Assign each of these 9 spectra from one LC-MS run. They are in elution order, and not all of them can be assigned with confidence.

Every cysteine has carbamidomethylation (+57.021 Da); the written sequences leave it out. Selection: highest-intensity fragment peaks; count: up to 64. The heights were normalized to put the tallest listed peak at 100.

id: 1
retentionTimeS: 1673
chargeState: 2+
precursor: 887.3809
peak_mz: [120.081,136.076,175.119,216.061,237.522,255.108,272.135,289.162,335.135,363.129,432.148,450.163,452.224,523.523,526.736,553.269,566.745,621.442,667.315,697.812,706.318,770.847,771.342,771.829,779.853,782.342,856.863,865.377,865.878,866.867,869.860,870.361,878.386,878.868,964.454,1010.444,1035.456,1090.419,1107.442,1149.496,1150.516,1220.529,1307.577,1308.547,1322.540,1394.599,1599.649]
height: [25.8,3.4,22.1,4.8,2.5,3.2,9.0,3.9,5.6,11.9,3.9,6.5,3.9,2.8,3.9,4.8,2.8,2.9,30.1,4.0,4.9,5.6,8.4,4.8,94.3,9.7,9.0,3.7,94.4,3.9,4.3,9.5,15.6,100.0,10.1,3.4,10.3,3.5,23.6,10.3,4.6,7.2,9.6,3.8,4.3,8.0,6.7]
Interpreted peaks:
175.119	y1
289.162	y2
452.224	y3
553.269	y4
667.315	y5
782.342	y6
706.318	y12²⁺
779.853	y13²⁺
216.061	b2
363.129	b3
450.163	b4
1107.442	b10
1322.540	b12
1599.649	b14
272.135	y2-NH3
1035.456	y8-NH3
1149.496	y9-NH3
1220.529	y10-NH3
1307.577	y11-NH3
1394.599	y12-NH3
697.812	y12-NH3²⁺
770.847	y13-H2O²⁺
771.342	y13-NH3²⁺
432.148	b4-H2O
1090.419	b10-NH3
335.135	a3
878.868	precursor-NH3²⁺
120.081	immonium F
136.076	immonium Y
Top hit: [Carbamyl]-GDFSSANNRDNTYNR - 85%
Share of listed intensity explained: 71% | From protein: Fibrinogen alpha chain (FGA, P02671)

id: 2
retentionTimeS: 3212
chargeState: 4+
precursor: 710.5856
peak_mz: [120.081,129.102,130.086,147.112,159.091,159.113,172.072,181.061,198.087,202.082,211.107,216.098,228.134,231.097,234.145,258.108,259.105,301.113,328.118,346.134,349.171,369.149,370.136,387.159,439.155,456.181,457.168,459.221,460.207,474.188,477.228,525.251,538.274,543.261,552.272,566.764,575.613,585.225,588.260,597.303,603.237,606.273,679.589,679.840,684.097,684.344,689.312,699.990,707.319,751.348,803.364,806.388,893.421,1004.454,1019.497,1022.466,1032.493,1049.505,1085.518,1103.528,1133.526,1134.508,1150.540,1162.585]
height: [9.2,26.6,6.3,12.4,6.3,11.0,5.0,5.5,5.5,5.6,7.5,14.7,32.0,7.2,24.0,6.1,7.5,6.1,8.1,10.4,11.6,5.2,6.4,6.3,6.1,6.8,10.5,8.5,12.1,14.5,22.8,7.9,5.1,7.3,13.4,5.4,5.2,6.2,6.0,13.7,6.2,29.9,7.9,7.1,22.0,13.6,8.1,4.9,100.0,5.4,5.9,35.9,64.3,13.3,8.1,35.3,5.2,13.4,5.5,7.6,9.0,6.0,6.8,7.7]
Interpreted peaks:
147.112	y1
234.145	y2
349.171	y3
477.228	y4
606.273	y5
707.319	y6
806.388	y7
893.421	y8
1022.466	y9
228.134	b2
1032.493	b7
1103.528	b8
552.272	b8²⁺
129.102	y1-H2O
130.086	y1-NH3
459.221	y4-H2O
460.207	y4-NH3
588.260	y5-H2O
689.312	y6-H2O
1004.454	y9-H2O
566.764	y10-H2O²⁺
211.107	b2-NH3
1085.518	b8-H2O
543.261	b8-H2O²⁺
172.072	int(GN)
198.087	int(QS-H2O)
202.082	int(NS)
216.098	int(QS)
231.097	int(TE)
258.108	int(QE)
259.105	int(SGN)
301.113	int(DNA)
346.134	int(SGNS)
387.159	int(QSGN)
159.091	immonium W
Top hit: VQWK[Hex]VDNALQSGNSQESVTEQDSK - 85%
Share of listed intensity explained: 70%

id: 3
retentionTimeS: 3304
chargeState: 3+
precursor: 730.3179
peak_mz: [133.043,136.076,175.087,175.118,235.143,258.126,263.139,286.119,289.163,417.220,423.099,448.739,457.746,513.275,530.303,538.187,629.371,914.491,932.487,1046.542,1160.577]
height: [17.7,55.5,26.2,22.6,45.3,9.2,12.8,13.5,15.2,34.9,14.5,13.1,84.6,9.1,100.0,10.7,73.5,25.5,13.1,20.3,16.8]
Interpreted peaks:
175.118	y1
289.163	y2
417.220	y3
530.303	y4
629.371	y5
932.487	y7
1046.542	y9
1160.577	y10
263.139	b2
538.187	b4
513.275	y4-NH3
914.491	y7-H2O
457.746	y7-H2O²⁺
235.143	a2
423.099	int(CDM[Oxidation])
133.043	immonium C(cam)
136.076	immonium Y
Top hit: VYCDM[Oxidation]NTENGGW[Oxidation]TVIQNR - 70%

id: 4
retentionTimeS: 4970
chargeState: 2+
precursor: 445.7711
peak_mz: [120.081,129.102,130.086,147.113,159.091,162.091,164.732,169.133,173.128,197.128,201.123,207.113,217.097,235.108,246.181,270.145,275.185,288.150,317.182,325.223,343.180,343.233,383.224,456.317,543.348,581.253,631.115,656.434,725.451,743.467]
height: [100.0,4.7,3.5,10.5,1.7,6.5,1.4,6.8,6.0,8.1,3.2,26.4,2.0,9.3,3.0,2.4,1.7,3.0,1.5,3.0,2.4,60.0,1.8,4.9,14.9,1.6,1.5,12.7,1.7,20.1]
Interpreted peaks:
147.113	y1
246.181	y2
343.233	y3
456.317	y4
543.348	y5
656.434	y6
743.467	y7
235.108	b2
129.102	y1-H2O
130.086	y1-NH3
325.223	y3-H2O
725.451	y7-H2O
217.097	b2-H2O
207.113	a2
169.133	int(PV-CO)
173.128	int(SI-CO)
197.128	int(PV)
201.123	int(SI)
120.081	immonium F
Top hit: FSISIPVK - 99%
Share of listed intensity explained: 92% | From protein: Alpha-2-macroglobulin (A2M, P01023)

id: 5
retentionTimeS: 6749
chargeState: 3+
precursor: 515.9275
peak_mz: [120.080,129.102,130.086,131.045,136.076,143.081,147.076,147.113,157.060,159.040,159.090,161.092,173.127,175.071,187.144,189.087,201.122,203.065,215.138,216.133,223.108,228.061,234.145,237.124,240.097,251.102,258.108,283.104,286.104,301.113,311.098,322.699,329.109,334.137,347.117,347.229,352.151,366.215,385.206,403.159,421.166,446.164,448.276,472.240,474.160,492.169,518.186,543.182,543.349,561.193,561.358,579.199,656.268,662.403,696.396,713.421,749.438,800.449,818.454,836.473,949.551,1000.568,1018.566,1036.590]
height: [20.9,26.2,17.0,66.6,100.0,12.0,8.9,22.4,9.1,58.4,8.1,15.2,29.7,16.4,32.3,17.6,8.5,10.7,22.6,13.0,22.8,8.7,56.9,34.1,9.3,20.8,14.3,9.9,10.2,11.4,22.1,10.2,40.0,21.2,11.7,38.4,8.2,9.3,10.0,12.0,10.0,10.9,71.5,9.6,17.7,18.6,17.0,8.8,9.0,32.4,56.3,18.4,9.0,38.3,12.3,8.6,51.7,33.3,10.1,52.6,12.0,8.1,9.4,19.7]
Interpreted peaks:
147.113	y1
234.145	y2
347.229	y3
448.276	y4
561.358	y5
662.403	y6
749.438	y7
836.473	y8
949.551	y9
1036.590	y10
159.040	b1
347.117	b3
129.102	y1-H2O
130.086	y1-NH3
216.133	y2-H2O
543.349	y5-H2O
322.699	y6-H2O²⁺
366.215	y7-H2O²⁺
818.454	y8-H2O
1018.566	y10-H2O
228.061	b2-H2O
329.109	b3-H2O
492.169	b4-H2O
579.199	b5-H2O
131.045	a1
147.076	int(SS-CO)
157.060	int(SS-H2O)
161.092	int(ST-CO)
173.127	int(SL-CO)
175.071	int(SS)
187.144	int(TL-CO)
189.087	int(ST)
201.122	int(SL)
215.138	int(TL)
223.108	int(YS-CO)
251.102	int(YS)
334.137	int(STY-H2O)
352.151	int(STY)
136.076	immonium Y
Top hit: [Carbamyl]-DSTYSLSSTLTLSK - 90%
Share of listed intensity explained: 75%

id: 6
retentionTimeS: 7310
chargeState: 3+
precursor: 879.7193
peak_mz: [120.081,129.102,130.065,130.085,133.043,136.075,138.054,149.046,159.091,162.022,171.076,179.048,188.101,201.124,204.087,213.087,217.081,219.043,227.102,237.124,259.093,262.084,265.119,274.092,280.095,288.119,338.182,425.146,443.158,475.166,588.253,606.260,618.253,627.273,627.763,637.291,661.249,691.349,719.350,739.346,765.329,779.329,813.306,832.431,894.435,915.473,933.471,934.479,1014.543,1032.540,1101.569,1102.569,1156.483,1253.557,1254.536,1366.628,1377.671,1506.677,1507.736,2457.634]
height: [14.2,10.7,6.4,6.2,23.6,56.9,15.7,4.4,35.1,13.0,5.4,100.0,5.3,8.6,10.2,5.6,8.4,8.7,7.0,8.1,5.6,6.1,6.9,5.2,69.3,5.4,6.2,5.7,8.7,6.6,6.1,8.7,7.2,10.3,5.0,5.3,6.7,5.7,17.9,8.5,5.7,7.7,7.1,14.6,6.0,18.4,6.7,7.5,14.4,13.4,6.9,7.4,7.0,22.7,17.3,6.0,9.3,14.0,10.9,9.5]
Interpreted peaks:
179.048	y1
280.095	y2
443.158	y3
606.260	b5
719.350	b6
832.431	b7
933.471	b8
1032.540	b9
1377.671	b12
262.084	y2-H2O
425.146	y3-H2O
813.306	y7-H2O
588.253	b5-H2O
915.473	b8-H2O
1014.543	b9-H2O
1101.569	b10-H2O
691.349	a6
201.124	int(SI)
217.081	int(SE)
237.124	int(TY-CO)
259.093	int(EE)
265.119	int(TY)
288.119	int(TGE)
338.182	int(HSI)
475.166	int(SEEE)
120.081	immonium F
133.043	immonium C(cam)
136.075	immonium Y
159.091	immonium W
934.479	b8 M+1
1102.569	b10-H2O M+1
Top hit: YFAHSILTVSEEEWNTGETYTC - 90%
Share of listed intensity explained: 67% | From protein: Immunoglobulin heavy constant mu (IGHM, P01871)

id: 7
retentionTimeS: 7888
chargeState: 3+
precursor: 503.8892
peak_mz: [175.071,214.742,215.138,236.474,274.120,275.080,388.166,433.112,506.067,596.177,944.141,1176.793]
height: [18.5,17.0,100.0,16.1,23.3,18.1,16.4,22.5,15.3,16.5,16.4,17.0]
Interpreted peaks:
215.138	y2
433.112	b4
596.177	b5
175.071	a2
274.120	int(LC)
275.080	int(CN)
388.166	int(LCN)
Top hit: DSDDYAQLCNIPV - 85%
Share of listed intensity explained: 72% | From protein: Latent-transforming growth factor beta-binding protein 1 (LTBP1, Q14766)

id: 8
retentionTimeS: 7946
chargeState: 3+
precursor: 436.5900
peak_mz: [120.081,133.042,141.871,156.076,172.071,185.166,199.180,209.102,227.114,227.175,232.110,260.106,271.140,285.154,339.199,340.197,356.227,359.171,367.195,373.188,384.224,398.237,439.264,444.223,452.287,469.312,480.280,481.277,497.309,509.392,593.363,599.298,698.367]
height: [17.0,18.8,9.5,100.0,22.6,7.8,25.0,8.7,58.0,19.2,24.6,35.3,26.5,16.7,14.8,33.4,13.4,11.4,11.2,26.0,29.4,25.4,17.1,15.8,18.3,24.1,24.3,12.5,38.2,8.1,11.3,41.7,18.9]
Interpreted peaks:
156.076	y1
227.114	y2
340.197	y3
439.264	y4
599.298	y5
698.367	y6
227.175	b2
398.237	b4
497.309	b5
209.102	y2-H2O
480.280	b5-NH3
593.363	b6-NH3
199.180	a2
469.312	a5
172.071	int(GN)
232.110	int(VC-CO)
260.106	int(VC)
271.140	int(GNV)
285.154	int(LGN)
373.188	int(LVC)
384.224	int(LGNV)
133.042	immonium C(cam)
Top hit: LLGNVLVCVLAH - 99%
Share of listed intensity explained: 82% | From protein: Hemoglobin subunit beta (HBB, P68871)

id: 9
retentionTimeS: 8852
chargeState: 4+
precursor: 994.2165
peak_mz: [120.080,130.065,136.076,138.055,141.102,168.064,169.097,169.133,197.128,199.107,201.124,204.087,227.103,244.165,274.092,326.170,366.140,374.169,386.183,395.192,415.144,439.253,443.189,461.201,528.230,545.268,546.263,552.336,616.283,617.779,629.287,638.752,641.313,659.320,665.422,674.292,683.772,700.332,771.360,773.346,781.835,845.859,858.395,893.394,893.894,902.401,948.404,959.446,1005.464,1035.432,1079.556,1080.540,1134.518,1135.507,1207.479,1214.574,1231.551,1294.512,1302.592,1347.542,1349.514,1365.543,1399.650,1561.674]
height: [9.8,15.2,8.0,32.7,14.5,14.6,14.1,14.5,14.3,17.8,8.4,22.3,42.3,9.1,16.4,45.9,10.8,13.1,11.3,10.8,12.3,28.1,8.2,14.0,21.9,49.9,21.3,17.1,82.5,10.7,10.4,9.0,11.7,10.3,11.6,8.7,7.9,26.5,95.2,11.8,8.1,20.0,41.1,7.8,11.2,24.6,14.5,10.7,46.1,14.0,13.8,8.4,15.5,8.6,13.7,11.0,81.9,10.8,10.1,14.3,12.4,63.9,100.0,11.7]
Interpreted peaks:
545.268	y5
771.360	y7
386.183	y7²⁺
858.395	y8
1005.464	y9
1134.518	y10
1231.551	y11
616.283	y11²⁺
1302.592	y12
1399.650	y13
700.332	y13²⁺
948.404	b8
1035.432	b9
1207.479	b11
1294.512	b12
1365.543	b13
1561.674	b15
845.859	b16²⁺
902.401	b17²⁺
638.752	b12-H2O²⁺
1347.542	b13-H2O
893.394	b17-H2O²⁺
893.894	b17-NH3²⁺
141.102	int(AP-CO)
169.097	int(AP)
169.133	int(PV-CO)
197.128	int(PV)
199.107	int(PE-CO)
201.124	int(LS)
227.103	int(PE)
326.170	int(PVE)
374.169	int(PEF)
395.192	int(PAPE)
439.253	int(PVEL)
461.201	int(PEFS)
552.336	int(PVELI)
665.422	int(PVELIL)
120.080	immonium F
Top hit: LHDN[Ammonia-loss]QNGWSGDSAPVELILSDETLPAPEFSPEPESGR - 15%; or LHDNQN[Ammonia-loss]GWSGDSAPVELILSDETLPAPEFSPEPESGR - 15%; or LHDNQ[Ammonia-loss]NGWSGDSAPVELILSDETLPAPEFSPEPESGR - 10%
The peaks do not settle the modification site.

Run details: Sample source (organism): Homo sapiens. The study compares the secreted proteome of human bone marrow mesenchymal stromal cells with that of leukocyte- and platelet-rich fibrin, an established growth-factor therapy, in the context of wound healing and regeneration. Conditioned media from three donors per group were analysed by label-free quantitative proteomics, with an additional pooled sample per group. Sample conditions: material: L-PRF conditioned medium; extract: conditioned medium, 3 kDa ultrafiltration. enzyme=trypsin. Run on LTQ Orbitrap Elite, fragmented with HCD.